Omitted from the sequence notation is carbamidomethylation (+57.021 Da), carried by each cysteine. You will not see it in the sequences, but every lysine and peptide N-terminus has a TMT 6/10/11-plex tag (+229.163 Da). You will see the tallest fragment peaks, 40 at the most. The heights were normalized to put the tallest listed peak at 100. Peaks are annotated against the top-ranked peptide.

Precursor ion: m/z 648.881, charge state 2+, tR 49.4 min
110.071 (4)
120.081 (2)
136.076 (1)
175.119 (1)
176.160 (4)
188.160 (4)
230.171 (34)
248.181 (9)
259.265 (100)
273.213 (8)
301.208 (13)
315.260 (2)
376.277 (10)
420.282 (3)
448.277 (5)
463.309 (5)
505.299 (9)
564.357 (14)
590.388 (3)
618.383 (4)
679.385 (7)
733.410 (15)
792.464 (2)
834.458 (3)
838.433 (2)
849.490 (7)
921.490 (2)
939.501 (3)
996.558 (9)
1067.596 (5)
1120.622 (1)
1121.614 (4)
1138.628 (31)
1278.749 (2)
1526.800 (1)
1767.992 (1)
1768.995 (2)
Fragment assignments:
tag ion	230.171
b_5	733.410
y_3	564.357
b_1	301.208
y_1	376.277
y_7	996.558
b_3	505.299
a_1	273.213
y_4	679.385
y_6	849.490
b_2	448.277
y_2	463.309
b_4	618.383
a_4	590.388
b_6	834.458
a_2	420.282
b_7	921.490
imm(F)	120.081
y_5	792.464
Likeliest peptide: AFGIDTSK
Confidence: 99%
Formula: C53[13C]8H99N11[15N]2O17
Matched intensity: 47%
Bond coverage: 7 of 7
Source protein: Choline dehydrogenase (gbsB, P71017)
Measured neutral mass: 1295.747 Da
Stretches of unproven order: none

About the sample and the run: The origin of the sample is Bacillus subtilis PY79. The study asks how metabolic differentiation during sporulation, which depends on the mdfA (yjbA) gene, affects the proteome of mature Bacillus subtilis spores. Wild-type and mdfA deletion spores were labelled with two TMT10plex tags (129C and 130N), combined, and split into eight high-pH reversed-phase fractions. Conditions of this sample: strain: PY79; material: mature spores; extract: high pH reversed-phase peptide fraction; fraction: 5. Digestion was done with trypsin. Spectra were acquired on Orbitrap Fusion.